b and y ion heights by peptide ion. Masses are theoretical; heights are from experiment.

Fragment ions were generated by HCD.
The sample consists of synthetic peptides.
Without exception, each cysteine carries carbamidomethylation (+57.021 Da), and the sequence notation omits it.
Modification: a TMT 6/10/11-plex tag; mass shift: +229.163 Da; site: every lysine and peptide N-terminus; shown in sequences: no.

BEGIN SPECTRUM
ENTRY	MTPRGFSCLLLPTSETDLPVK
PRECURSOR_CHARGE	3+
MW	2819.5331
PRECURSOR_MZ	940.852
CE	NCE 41
Peak m/z | RelativeIntensity (%) | ion
286.702 | 3 | y3++
358.210 | 1 | b4++
361.211 | 6 | b1+
376.276 | 41 | y1+
462.258 | 6 | b2+
475.344 | 11 | y2+
503.771 | 2 | b7++
572.397 | 100 | y3+
583.786 | 33 | b8++
640.328 | 53 | b9++
685.481 | 33 | y4+
696.870 | 52 | b10++
715.412 | 2 | b4+
753.412 | 19 | b11++
800.508 | 6 | y5+
801.939 | 1 | b12++
852.462 | 1 | b13++
901.556 | 7 | y6+
960.500 | 4 | b15++
1006.534 | 1 | b7+
1030.598 | 2 | y7+
1068.537 | 4 | b17++
1117.630 | 4 | y8+
1166.565 | 6 | b8+
1218.678 | 3 | y9+
1279.649 | 13 | b9+
1315.731 | 8 | y10+
1392.733 | 12 | b10+
1505.817 | 7 | b11+
END SPECTRUM

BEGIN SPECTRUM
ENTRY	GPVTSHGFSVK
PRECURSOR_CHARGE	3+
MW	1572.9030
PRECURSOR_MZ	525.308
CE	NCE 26
Peak m/z | RelativeIntensity (%) | ion
287.192 | 1 | b1+
376.276 | 41 | y1+
404.729 | 50 | b6++
433.240 | 100 | b7++
452.266 | 32 | y6++
475.344 | 25 | y2+
483.313 | 5 | b3+
495.782 | 9 | y7++
506.774 | 56 | b8++
546.306 | 3 | y8++
550.290 | 26 | b9++
562.376 | 69 | y3+
584.361 | 13 | b4+
599.825 | 7 | b10++
644.367 | 3 | y10++
671.393 | 59 | b5+
709.445 | 38 | y4+
766.466 | 91 | y5+
808.451 | 3 | b6+
903.525 | 2 | y6+
END SPECTRUM

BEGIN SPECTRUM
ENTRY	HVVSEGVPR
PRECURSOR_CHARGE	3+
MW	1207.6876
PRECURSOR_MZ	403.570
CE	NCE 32
Peak m/z | RelativeIntensity (%) | ion
175.119 | 11 | y1+
184.118 | 6 | b1++
233.652 | 6 | b2++
272.172 | 16 | y2+
283.187 | 2 | b3++
326.703 | 2 | b4++
367.229 | 100 | b1+
371.240 | 3 | y3+
428.262 | 41 | y4+
466.298 | 65 | b2+
557.304 | 17 | y5+
565.366 | 6 | b3+
644.336 | 87 | y6+
652.398 | 2 | b4+
743.405 | 11 | y7+
838.462 | 2 | b6+
END SPECTRUM

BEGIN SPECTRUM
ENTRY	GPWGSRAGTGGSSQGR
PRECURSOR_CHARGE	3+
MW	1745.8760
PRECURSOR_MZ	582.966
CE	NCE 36
Peak m/z | RelativeIntensity (%) | ion
175.119 | 100 | y1+
287.192 | 67 | b1+
435.743 | 67 | b6++
570.324 | 67 | b3+
591.284 | 33 | y6+
607.317 | 33 | b11++
627.345 | 33 | b4+
648.306 | 100 | y7+
650.833 | 67 | b12++
694.349 | 67 | b13++
714.377 | 33 | b5+
730.853 | 67 | y15++
749.354 | 33 | y8+
758.379 | 100 | b14++
786.889 | 100 | b15++
806.375 | 67 | y9+
877.412 | 100 | y10+
END SPECTRUM

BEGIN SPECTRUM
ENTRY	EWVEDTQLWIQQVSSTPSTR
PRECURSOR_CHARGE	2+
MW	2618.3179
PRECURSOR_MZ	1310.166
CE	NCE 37
Peak m/z | RelativeIntensity (%) | ion
175.119 | 23 | y1+
276.167 | 4 | y2+
359.213 | 100 | b1+
363.199 | 3 | y3+
460.251 | 44 | y4+
545.292 | 80 | b2+
561.299 | 10 | y5+
644.361 | 44 | b3+
648.331 | 12 | y6+
735.363 | 28 | y7+
773.403 | 35 | b4+
834.432 | 17 | y8+
888.430 | 82 | b5+
962.490 | 16 | y9+
989.478 | 17 | b6+
1090.549 | 25 | y10+
1117.536 | 31 | b7+
1203.633 | 22 | y11+
1230.620 | 34 | b8+
1389.712 | 19 | y12+
1416.700 | 9 | b9+
1502.796 | 10 | y13+
1529.784 | 5 | b10+
1630.855 | 4 | y14+
1731.902 | 6 | y15+
END SPECTRUM

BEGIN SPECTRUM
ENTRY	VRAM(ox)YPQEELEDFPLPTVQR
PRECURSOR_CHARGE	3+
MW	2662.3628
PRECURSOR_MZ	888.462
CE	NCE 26
Peak m/z | RelativeIntensity (%) | ion
175.119 | 4 | y1+
300.677 | 4 | y5++
303.178 | 4 | y2+
329.239 | 1 | b1+
352.210 | 2 | b4++
402.246 | 3 | y3+
405.745 | 9 | y7++
433.741 | 3 | b5++
479.279 | 5 | y8++
482.268 | 2 | b6++
503.294 | 2 | y4+
546.297 | 6 | b7++
600.346 | 32 | y5+
610.818 | 14 | b8++
675.340 | 32 | b9++
713.430 | 5 | y6+
731.882 | 30 | b10++
796.403 | 26 | b11++
810.483 | 75 | y7+
853.917 | 100 | b12++
899.455 | 2 | y15++
927.451 | 54 | b13++
957.552 | 33 | y8+
975.977 | 3 | b14++
1032.519 | 11 | b15++
1072.579 | 13 | y9+
1201.621 | 11 | y10+
1220.630 | 1 | b8+
1245.133 | 1 | b19++
1314.705 | 4 | y11+
END SPECTRUM

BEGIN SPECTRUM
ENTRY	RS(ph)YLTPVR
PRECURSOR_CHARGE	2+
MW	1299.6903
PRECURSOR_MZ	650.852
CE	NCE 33
Peak m/z | RelativeIntensity (%) | ion
175.119 | 100 | y1+
274.187 | 2 | y2+
371.240 | 66 | y3+
386.271 | 48 | b1+
415.212 | 2 | b4++
472.288 | 32 | y4+
563.797 | 10 | b7++
585.372 | 10 | y5+
748.435 | 26 | y6+
829.417 | 9 | b4+
915.434 | 6 | y7+
930.465 | 2 | b5+
1126.586 | 8 | b7+
END SPECTRUM